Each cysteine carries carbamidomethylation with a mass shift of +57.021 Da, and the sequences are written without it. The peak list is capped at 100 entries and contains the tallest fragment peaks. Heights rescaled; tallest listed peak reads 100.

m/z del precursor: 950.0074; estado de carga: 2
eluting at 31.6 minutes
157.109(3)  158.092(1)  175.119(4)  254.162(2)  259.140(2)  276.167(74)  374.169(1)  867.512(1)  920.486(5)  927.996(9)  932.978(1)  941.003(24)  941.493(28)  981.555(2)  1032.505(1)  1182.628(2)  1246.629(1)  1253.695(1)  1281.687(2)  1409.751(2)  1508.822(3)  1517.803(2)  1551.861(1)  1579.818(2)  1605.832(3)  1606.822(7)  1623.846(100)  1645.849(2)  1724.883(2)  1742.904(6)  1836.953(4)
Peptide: RPQGITTINGGSVGAVDTR
Probability correct: 0.99
Lower-ranked matches: none close
PTMs: none
Molecular formula: C78H135N27O28
Theoretical neutral mass: 1897.9970 Da
Precursor mass error: +1.7 ppm
Share of listed intensity explained: 92%
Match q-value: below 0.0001
From protein: Zn(2)-C6 fungal-type domain-containing protein (SMACR_09436, A0A8S8ZFT0)
Organism: Sordaria macrospora
Measured neutral mass: 1898.000 Da
Annotated peaks:
157.109 y1-H2O
158.092 y1-NH3
175.119 y1
254.162 b2
259.140 y2-NH3
276.167 y2
374.169 y3-NH3
867.512 b8
941.003 precursor-H2O++
941.493 precursor-NH3++
981.555 b9
1032.505 y11
1182.628 b12
1246.629 y13
1253.695 a13
1281.687 b13
1409.751 b15
1508.822 b16
1517.803 y16
1605.832 b17-H2O
1606.822 b17-NH3
1623.846 b17
1645.849 y17
1724.883 b18
1742.904 y18

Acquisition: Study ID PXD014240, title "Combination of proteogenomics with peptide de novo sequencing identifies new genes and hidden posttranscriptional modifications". organism=Sordaria macrospora. Sample details: strain: R19027 (wild type); genotype: wild type; genome: PRJNA391581; material: mycelium; time: 7 days; medium: BMM liquid medium; method: trypsin digestion, pH 8. For digestion, trypsin was used.